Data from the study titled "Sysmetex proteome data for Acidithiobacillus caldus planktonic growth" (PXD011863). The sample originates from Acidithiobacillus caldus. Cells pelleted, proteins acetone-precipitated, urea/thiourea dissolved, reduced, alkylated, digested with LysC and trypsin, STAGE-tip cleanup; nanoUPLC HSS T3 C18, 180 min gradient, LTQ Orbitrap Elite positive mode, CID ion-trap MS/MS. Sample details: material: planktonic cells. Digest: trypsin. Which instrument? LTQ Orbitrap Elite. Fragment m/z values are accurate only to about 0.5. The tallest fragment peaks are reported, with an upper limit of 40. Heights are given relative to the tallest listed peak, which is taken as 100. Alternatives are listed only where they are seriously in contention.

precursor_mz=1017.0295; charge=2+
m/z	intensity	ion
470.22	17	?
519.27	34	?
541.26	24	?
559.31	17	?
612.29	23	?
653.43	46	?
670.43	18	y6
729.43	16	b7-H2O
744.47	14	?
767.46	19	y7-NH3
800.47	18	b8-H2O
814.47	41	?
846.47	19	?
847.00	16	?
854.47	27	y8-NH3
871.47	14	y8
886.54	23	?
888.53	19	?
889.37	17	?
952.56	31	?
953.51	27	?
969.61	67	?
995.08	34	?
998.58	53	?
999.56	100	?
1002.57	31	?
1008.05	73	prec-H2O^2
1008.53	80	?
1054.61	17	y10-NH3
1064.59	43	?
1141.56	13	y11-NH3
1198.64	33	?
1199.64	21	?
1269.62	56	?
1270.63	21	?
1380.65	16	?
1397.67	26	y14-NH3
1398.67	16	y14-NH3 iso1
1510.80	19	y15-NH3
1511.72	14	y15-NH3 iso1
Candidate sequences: {"VYSGVLQAGSTVSNPGRGQR": "low, 60%"}
Observed mass: 2032.044 Da